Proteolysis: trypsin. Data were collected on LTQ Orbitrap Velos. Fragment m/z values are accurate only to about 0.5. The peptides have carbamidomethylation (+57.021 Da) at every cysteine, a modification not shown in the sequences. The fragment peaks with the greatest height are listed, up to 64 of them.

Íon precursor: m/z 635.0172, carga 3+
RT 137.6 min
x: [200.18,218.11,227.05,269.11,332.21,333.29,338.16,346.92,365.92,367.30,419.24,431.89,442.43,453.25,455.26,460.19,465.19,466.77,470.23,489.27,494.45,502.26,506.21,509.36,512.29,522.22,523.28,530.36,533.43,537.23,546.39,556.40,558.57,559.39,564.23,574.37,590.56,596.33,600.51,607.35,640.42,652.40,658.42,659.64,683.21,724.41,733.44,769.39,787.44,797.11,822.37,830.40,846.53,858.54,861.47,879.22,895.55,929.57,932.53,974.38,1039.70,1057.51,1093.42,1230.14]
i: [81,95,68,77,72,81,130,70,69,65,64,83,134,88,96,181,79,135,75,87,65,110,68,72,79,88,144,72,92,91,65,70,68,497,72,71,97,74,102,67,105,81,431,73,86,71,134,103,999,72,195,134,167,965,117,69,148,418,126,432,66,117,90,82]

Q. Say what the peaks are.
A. 218.11 = y2; 460.19 = y4; 559.39 = y5; 658.42 = y6; 787.44 = y7; 858.54 = y8; 929.57 = y9; 465.19 = y9^2+; 1057.51 = y10; 600.51 = y12^2+; 522.22 = y15^3+; 895.55 = y17^2+; 453.25 = b4; 846.53 = b8; 974.38 = b9; 523.28 = b10^2+; 879.22 = b17^2+; 200.18 = y2-18; 442.43 = y4-18; 640.42 = y6-18; 769.39 = y7-18

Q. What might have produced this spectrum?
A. LPELHNAAQAAEVVELAK, 0.99

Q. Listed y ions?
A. y2, y4, y5, y6, y7, y8, y9, y10, y12, y15 and y17.

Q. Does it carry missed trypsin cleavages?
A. None present.